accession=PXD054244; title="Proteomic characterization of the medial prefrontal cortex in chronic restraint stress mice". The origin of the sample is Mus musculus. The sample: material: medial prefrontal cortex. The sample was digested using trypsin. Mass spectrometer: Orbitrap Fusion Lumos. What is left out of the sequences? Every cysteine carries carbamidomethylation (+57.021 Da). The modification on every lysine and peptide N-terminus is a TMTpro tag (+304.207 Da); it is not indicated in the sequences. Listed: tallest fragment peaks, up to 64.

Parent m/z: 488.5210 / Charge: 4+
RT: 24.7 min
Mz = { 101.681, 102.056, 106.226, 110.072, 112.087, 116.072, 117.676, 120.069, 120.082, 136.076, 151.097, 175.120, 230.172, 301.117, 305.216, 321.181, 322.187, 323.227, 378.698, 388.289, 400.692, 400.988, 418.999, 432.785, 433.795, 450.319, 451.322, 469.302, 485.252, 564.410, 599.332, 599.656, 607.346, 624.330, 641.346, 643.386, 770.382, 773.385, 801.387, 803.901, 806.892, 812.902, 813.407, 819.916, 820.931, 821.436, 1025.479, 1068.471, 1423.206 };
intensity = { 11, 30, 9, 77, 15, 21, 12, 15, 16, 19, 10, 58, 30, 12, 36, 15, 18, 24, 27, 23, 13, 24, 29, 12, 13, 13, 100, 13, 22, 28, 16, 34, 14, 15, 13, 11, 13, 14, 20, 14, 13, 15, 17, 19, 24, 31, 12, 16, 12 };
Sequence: EKAEEDRYFR
Posterior probability: 99%
Modifications: only the fixed ones | Chemical formula: C74[13C]14H137N19[15N]4O26 | Theoretical neutral mass: 1950.0456 Da | Backbone bonds with an ion: 6 of 9 | Source protein: ATPase inhibitor, mitochondrial (Atp5if1, O35143) | Position in protein: 51-60 | Species: Mus musculus | Residues the ladder does not order: E1-A3
Labelled peaks: 175.120 y1 | 322.187 y2 | 485.252 y3 | 641.346 y4 | 321.181 y4++ | 378.698 y5++ | 469.302 b3++ | 624.330 y4-NH3 | 1068.471 y8-NH3 | 102.056 Imm-E | 112.087 Imm-R-NH3 | 120.082 Imm-F | 136.076 Imm-Y | 305.216 intact tag